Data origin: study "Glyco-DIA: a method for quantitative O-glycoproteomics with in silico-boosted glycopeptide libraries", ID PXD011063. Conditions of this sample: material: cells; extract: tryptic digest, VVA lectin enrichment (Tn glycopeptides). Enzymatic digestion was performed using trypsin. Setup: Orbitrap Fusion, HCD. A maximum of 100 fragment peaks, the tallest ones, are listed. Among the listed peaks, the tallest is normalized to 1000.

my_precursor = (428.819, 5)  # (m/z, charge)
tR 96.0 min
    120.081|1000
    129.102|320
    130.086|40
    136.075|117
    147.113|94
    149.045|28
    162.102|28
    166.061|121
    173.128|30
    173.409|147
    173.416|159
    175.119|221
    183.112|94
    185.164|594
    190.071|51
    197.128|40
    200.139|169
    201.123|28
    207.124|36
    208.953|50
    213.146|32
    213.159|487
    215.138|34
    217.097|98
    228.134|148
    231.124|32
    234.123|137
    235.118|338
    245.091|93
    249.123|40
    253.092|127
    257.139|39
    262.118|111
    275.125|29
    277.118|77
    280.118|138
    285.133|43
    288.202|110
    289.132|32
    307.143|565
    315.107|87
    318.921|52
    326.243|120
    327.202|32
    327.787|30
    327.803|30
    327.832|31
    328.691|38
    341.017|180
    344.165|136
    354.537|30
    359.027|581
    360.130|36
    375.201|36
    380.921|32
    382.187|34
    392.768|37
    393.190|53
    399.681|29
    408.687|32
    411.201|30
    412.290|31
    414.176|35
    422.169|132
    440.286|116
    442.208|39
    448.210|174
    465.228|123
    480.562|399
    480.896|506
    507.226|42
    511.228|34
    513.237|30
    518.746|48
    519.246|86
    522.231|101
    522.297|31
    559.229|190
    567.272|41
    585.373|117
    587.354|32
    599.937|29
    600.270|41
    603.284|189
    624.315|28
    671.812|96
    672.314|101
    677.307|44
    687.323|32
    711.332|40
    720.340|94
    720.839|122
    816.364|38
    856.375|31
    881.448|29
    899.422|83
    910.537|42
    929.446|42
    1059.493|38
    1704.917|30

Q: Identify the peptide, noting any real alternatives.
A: IVLNFNPHFEIEKHDC(+57.02)K (confidence 99%)

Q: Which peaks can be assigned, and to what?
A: imm(F) 120.081, y_1-H2O 129.102, y_1-NH3 130.086, y_1 147.113, a_2 185.164, int LN-CO 200.139, int PH-CO 207.124, b_2 213.159, int LN 228.134, int NF-CO 234.123, int PH 235.118, int FE-CO 249.123, int HD 253.092, int HF-CO 257.139, int NF 262.118, int FE 277.118, y_4^2 280.118, int HF 285.133, y_2-H2O 289.132, y_2 307.143, b_3 326.243, int VLN 327.202, y_5^2 344.165, int LNF 375.201, int PHF 382.187, y_6-H2O^2 399.681, y_6^2 408.687, a_4 412.290, int HFE 414.176, y_3 422.169, b_4 440.286, y_10^3 448.210, y_7^2 465.228, y_11^3 480.562, y_11^3 isotope 480.896, int PHFE 511.228, int FEIE 519.246, y_4 559.229, b_5 587.354, y_9^2 603.284, int PHFEI 624.315, y_10^2 671.812, y_10^2 isotope 672.314, y_5 687.323, y_11-H2O^2 711.332, y_11^2 720.340, y_11^2 isotope 720.839, y_6 816.364, y_7 929.446